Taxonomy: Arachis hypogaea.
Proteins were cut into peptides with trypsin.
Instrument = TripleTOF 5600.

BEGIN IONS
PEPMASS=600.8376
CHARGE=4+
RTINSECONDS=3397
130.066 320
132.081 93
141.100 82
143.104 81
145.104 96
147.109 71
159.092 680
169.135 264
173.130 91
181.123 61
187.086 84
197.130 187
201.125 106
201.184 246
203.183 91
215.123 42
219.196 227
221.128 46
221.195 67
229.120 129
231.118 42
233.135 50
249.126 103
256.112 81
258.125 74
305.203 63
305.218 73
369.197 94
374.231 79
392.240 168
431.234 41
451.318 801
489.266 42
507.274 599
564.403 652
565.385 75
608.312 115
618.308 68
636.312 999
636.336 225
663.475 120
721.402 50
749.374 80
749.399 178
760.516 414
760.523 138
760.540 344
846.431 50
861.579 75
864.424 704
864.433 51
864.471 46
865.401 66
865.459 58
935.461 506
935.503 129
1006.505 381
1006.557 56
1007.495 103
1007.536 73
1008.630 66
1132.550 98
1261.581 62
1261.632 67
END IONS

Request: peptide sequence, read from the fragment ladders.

Given a precursor m/z of 600.8376 and a charge of 4+, the neutral mass equals 2399.321 Da.

y series read C-terminus first; origin at water plus a proton (19.018):
y1 451.318: +432.300 = K(+304.21)
y2 564.403: +113.085 = L/I
y3 663.475: +99.072 = V
y4 760.523: +97.048 = P
y5 861.579: +101.056 = T
y6 1008.630: +147.051 = F
Beyond the last y ion, up to the whole peptide (MH+): 1391.70 = an unread stretch

From the N-terminus, the b series, with one proton (1.007) as its origin:
b1 392.240: +391.233 = S with the terminal +304.21
b2 507.274: +115.034 = D
b3 636.312: +129.038 = E
b4 749.399: +113.087 = L/I
b5 864.424: +115.025 = D
b6 935.461: +71.037 = A
b7 1006.505: +71.044 = A

Joining the ladders at b 1006.505 and y 1008.630: 386.20 = an unread stretch

Reading, N- to C-terminus: (itraq8)-SDELDAA{386.20}FTPVLK(itraq8) (unresolved stretches are given as masses). Mass does not tell L from I, so L stands for either.

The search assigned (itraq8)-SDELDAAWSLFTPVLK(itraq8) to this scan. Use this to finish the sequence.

- WSL: calculated 386.195, observed 386.20
Total: 2399.320 Da calculated, 2399.321 Da from the precursor.

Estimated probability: 99%
Identified fragments: b3 (636.312); y1 (451.318); b5 (864.424); imm W (159.092); y2 (564.403); b2 (507.274); b6 (935.461); b7 (1006.505); internal-PV-CO (169.135); internal-PV (197.130); b4 (749.399); b1 (392.240); y4 (760.523); internal-LD (229.120); y3 (663.475); a3 (608.312); internal-SL (201.125); internal-FT (249.126); internal-SL-CO (173.130); y5 (861.579); internal-AW (258.125); b3-H2O (618.308); y6 (1008.630); b9-H2O (1261.581); b5-H2O (846.431); a4 (721.402); internal-FT-CO (221.128); b2-H2O (489.266)